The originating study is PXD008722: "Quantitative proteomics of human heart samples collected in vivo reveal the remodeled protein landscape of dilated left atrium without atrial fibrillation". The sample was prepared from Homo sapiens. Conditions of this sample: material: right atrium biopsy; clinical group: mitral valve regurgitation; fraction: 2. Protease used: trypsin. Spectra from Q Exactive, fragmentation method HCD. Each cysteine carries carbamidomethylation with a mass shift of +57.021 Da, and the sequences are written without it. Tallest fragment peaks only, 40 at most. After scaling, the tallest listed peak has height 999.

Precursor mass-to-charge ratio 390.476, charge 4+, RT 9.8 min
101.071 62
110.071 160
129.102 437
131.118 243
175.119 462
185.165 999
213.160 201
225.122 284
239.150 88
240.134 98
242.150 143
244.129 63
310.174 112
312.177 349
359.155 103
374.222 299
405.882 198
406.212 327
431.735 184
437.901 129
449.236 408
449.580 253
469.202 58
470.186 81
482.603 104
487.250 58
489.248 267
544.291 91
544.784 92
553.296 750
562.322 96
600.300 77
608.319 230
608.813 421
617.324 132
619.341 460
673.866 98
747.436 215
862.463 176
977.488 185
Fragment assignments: 101.071 (immonium Q), 110.071 (immonium H), 175.119 (y1), 185.165 (a2), 213.160 (b2), 225.122 (y3^2), 242.150 (int LQ), 244.129 (int KD), 310.174 (y5^2), 312.177 (y2), 359.155 (int KDD), 374.222 (y6^2), 431.735 (y7^2), 449.236 (y3), 449.580 (y11^3), 482.603 (y12^3), 487.250 (int KDDK), 489.248 (y8^2), 544.291 (y9-18^2), 544.784 (y9-17^2), 553.296 (y9^2), 562.322 (y4), 608.319 (y10-18^2), 608.813 (y10-17^2), 617.324 (y10^2), 619.341 (y5), 673.866 (y11^2), 747.436 (y6), 862.463 (y7), 977.488 (y8)
Leading candidate: LVLQKDDKGIHHR 99%
Formula: C68H115N23O19 | Monoisotopic mass: 1557.8740 Da | Intensity explained: 81% | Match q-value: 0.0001 | Taxon: Homo sapiens | Order not fixed by the main ion series: none